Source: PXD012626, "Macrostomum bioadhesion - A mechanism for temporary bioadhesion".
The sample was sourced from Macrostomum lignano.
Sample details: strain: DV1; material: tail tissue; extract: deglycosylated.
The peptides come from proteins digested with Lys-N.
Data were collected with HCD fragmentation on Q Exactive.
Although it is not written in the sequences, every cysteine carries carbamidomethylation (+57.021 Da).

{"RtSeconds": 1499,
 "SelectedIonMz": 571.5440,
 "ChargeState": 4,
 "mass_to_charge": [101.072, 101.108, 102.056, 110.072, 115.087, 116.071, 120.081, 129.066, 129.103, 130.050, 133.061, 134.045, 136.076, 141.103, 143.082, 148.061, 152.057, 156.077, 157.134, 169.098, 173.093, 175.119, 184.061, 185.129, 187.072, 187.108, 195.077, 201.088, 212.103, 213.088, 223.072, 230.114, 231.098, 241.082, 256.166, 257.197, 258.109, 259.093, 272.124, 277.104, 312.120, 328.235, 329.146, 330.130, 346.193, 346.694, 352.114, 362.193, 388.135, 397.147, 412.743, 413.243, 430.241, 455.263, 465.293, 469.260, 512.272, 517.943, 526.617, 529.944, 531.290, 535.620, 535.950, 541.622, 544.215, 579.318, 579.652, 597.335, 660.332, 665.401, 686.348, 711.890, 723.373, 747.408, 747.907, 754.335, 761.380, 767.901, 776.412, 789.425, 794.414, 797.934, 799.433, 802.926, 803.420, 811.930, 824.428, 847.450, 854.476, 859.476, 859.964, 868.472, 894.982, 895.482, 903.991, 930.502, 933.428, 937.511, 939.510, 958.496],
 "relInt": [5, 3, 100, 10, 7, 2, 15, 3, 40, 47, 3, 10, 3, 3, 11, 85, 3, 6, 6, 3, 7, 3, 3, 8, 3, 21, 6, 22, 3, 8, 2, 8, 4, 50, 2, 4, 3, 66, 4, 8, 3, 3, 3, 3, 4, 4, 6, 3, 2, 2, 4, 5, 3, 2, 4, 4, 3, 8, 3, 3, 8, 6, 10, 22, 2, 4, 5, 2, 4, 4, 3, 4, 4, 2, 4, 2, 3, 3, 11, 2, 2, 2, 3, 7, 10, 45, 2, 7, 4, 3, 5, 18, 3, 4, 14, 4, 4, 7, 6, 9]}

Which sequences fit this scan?
KKAHEETIKQTQEALAAEEE, probability 0.99

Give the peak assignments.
{"148.061": "y1", "277.104": "y2", "257.197": "b2", "129.103": "b2^2+", "328.235": "b3", "465.293": "b4", "723.373": "b6", "362.193": "b6^2+", "824.428": "b7", "937.511": "b8", "469.260": "b8^2+", "597.335": "b10^2+", "711.890": "b12^2+", "776.412": "b13^2+", "517.943": "b13^3+", "811.930": "b14^2+", "541.622": "b14^3+", "868.472": "b15^2+", "579.318": "b15^3+", "903.991": "b16^2+", "939.510": "b17^2+", "130.050": "y1-H2O", "259.093": "y2-H2O", "388.135": "y3-H2O", "767.901": "b13-NH3^2+", "802.926": "b14-H2O^2+", "803.420": "b14-NH3^2+", "859.964": "b15-NH3^2+", "894.982": "b16-H2O^2+", "895.482": "b16-NH3^2+", "930.502": "b17-H2O^2+", "101.108": "a1", "115.087": "internal-AA-CO", "143.082": "internal-AA", "157.134": "internal-AL-CO", "173.093": "internal-EA-CO", "185.129": "internal-AL", "201.088": "internal-EA", "212.103": "internal-QT-H2O", "213.088": "internal-ET-H2O", "230.114": "internal-QT", "231.098": "internal-ET", "256.166": "internal-ALA", "258.109": "internal-QE", "272.124": "internal-AAE", "312.120": "internal-AEE-H2O", "329.146": "internal-QEA", "330.130": "internal-AEE", "101.072": "Q immonium", "102.056": "E immonium", "110.072": "H immonium", "579.652": "b15^3+ M+1"}

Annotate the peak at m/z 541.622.
For m/z 541.622, the assignment is b14^3+: the first 14 residues (KKAHEETIKQTQEA), charge 3+.